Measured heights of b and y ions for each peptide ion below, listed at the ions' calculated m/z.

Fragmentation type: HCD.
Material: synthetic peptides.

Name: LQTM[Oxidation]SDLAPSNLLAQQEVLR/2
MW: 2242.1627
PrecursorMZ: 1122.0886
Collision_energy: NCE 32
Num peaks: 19
175.119 10 y_1
242.150 8 b_2
288.203 4 y_2
343.198 3 b_3
644.373 6 y_5
692.292 4 b_6
772.431 5 y_6
805.376 3 b_7
843.468 14 y_7
876.413 6 b_8
956.552 9 y_8
1069.636 5 y_9
1183.679 4 y_10
1270.711 7 y_11
1367.764 100 y_12
1438.801 24 y_13
1551.885 8 y_14
1666.912 4 y_15
1753.944 5 y_16

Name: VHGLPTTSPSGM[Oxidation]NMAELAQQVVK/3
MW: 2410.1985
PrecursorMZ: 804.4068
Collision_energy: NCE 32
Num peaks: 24
147.113 47 y_1
237.135 54 b_2
246.181 22 y_2
294.156 50 b_3
345.250 14 y_3
407.240 61 b_4
473.308 13 y_4
591.285 19 b_12++
601.367 21 y_5
648.306 26 b_13++
672.404 53 y_6
706.388 24 b_7
713.826 12 b_14++
761.374 12 y_14++
785.488 57 y_7
793.420 54 b_8
809.900 21 y_15++
914.531 51 y_8
977.505 11 b_10
985.568 100 y_9
1034.526 20 b_11
1116.608 14 y_10
1181.562 10 b_12
1295.605 15 b_13

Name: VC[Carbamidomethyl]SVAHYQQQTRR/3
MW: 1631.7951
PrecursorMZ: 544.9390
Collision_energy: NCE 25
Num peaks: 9
175.119 2 y_1
260.106 15 b_2
347.138 3 b_3
490.257 2 y_7++
558.786 8 y_8++
594.305 13 y_9++
643.839 11 y_10++
687.355 100 y_11++
767.371 35 y_12++

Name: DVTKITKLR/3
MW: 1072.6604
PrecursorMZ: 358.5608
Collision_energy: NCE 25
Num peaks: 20
144.605 1 y_2++
175.119 3 y_1
208.653 1 y_3++
215.103 7 b_2
259.176 1 y_4++
288.203 6 y_2
315.719 2 y_5++
316.150 1 b_3
329.692 1 b_6++
379.766 10 y_6++
416.298 6 y_3
430.290 100 y_7++
450.282 1 b_8++
479.824 6 y_8++
517.346 17 y_4
557.329 1 b_5
630.430 26 y_5
658.377 1 b_6
758.525 1 y_6
859.572 1 y_7

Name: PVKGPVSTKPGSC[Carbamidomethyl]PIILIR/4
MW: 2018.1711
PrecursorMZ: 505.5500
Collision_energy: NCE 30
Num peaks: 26
175.119 10 y_1
197.128 7 b_2
257.689 3 y_4++
288.203 10 y_2
289.687 6 b_6++
325.223 5 b_3
331.203 2 b_10+++
362.758 19 y_6++
382.245 4 b_4
401.287 40 y_3
432.564 16 b_13+++
447.774 3 b_9++
464.915 7 b_14+++
514.371 100 y_4
563.326 5 y_10++
568.327 5 b_12++
578.366 5 b_6
608.357 5 y_17+++
627.455 12 y_5
641.380 3 y_18+++
648.342 63 b_13++
721.413 7 y_13++
724.508 26 y_6
753.411 12 b_15++
766.446 3 b_8
1125.645 3 y_10